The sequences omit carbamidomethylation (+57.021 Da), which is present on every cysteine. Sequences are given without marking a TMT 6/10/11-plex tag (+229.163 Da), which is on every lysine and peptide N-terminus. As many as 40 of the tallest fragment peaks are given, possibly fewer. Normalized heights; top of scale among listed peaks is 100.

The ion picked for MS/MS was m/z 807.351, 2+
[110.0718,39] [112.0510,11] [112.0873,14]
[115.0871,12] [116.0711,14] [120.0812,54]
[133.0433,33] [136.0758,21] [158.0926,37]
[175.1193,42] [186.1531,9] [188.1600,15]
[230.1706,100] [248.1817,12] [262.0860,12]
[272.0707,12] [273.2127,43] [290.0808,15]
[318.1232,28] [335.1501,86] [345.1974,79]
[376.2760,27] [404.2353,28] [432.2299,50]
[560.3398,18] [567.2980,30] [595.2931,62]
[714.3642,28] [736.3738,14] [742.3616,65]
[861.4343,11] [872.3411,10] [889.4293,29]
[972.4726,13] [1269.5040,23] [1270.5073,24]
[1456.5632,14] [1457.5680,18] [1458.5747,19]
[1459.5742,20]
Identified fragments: y1 (175.1193), y2 (335.1501), y6 (872.3411), y9 (1269.5040), b1 (345.1974), b2 (432.2299), b3 (595.2931), b4 (742.3616), b5 (889.4293), y1-17 (158.0926), y2-17 (318.1232), b6-18 (972.4726), a2 (404.2353), a3 (567.2980), a4 (714.3642), a5 (861.4343), internal-TC (262.0860), internal-CE-18 (272.0707), internal-CE (290.0808), R-17 immonium (112.0873), F immonium (120.0812), C(cam) immonium (133.0433), Y immonium (136.0758), tag ion (230.1706), y9 isotope (1270.5073)
Matches:
- DSYFFTCECR (high)
Monoisotopic mass: 1612.6853 Da
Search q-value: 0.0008
Organism: Mus musculus
Observed mass: 1612.687 Da
Order not shown by the fragments: T6-E8

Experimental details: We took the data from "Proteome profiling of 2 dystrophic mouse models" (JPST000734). The specimen is from Mus musculus. Digestion: trypsin. Setup: Q Exactive, HCD.